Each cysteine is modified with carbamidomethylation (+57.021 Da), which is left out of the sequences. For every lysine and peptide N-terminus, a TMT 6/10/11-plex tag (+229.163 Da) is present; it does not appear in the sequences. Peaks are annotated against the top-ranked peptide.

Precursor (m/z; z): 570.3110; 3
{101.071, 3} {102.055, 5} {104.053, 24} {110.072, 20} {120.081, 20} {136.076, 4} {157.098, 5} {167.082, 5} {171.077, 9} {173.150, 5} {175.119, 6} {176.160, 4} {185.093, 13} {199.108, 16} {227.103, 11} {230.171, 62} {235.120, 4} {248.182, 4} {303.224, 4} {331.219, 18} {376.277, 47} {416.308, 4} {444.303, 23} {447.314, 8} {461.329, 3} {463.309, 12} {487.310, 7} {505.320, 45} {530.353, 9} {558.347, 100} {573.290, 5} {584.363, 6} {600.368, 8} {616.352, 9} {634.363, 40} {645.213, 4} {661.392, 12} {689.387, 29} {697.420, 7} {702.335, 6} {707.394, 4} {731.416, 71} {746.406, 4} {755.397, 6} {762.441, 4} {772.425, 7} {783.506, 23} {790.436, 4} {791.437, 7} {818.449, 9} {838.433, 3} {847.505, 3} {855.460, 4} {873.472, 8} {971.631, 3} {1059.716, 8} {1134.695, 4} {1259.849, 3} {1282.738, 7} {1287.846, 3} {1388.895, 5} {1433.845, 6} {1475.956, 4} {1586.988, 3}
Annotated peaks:
- 102.055: immonium E
- 104.053: immonium M
- 157.098: internal-SP-CO
- 167.082: internal-SP-H2O
- 185.093: internal-SP
- 199.108: internal-PE-CO
- 227.103: internal-PE
- 230.171: cleaved tag
- 303.224: a1+
- 331.219: b1+
- 376.277: y1+
- 416.308: a2+
- 444.303: b2+
- 487.310: y2-H2O+
- 505.320: y2+
- 530.353: a3+
- 558.347: b3+
- 616.352: y3-H2O+
- 634.363: y3+
- 661.392: a4+
- 689.387: b4+
- 731.416: y4+
- 762.441: a5+
- 772.425: b5-H2O+
- 790.436: b5+
- 818.449: y5+
- 873.472: b6-H2O+
Putative peptide: TLNMTTSPEEK
Chance of being right: 99%
Modifications: only the fixed ones | Theoretical neutral mass: 1707.9119 Da | Mass error: -0.4 ppm | Intensity explained: 71% | Backbone bonds with an ion: 10 of 10 | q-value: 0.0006 | Protein: GMP synthase [glutamine-hydrolyzing] (GMPS, P49915) | Location: 326-336 | Taxon: Homo sapiens | Order taken from the database: none

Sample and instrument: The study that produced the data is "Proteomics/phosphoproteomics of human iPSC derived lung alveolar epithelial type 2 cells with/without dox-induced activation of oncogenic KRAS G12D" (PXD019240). The sample was sourced from Homo sapiens. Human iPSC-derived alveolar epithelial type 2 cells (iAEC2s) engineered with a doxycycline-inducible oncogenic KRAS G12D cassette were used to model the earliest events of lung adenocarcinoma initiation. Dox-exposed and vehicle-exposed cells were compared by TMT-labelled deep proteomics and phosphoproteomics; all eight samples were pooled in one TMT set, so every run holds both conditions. Sample details: strain: iPSC line with NKX2-1 GFP and SFTPC tdTomato reporters; material: iPSC-derived alveolar epithelial type 2 cells; genotype: doxycycline-inducible KRAS G12D in AAVS1; extract: whole proteome; tmt mix: doxycycline vs vehicle. Protease used: trypsin. Instrument | Q Exactive HF-X. These are deconvoluted peaks, so an ion of higher charge, the precursor included, can appear at its 1+ m/z.